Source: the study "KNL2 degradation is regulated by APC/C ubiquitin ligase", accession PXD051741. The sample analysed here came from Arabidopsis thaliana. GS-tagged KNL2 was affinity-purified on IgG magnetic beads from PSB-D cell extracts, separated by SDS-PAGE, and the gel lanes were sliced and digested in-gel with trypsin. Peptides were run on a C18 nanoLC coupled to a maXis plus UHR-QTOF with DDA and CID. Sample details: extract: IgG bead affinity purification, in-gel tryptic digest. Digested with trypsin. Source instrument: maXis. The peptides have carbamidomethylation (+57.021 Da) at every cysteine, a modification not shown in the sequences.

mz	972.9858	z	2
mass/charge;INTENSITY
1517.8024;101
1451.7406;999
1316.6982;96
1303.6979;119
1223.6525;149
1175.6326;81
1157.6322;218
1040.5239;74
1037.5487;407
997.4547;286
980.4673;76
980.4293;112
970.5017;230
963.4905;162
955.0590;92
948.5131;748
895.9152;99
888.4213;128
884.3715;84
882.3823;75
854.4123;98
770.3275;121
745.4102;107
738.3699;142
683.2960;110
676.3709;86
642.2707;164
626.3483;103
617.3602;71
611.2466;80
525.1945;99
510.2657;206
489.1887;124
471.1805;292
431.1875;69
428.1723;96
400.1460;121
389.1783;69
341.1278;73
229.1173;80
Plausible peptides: {"PSQDDVQNLPIDITFSR": "fairly high, 90%"}
Mods: none
Molecular formula: C84H133N23O30
Mass error: -0.9 ppm
Intensity explained: 39%
Residues the ladder does not order: P1-D4, D5-V6, P10-I11, D12-I13, T14-R17
Marked peaks:
mz,ion
948.5131,y8
997.4547,b9
1157.6322,y10-H2O
510.2657,y4
642.2707,b6
738.3699,y6
770.3275,b7
1303.6979,y11
980.4293,b9-NH3
1517.8024,y13
525.1945,b5-H2O
428.1723,b4
884.3715,b8
1175.6326,y10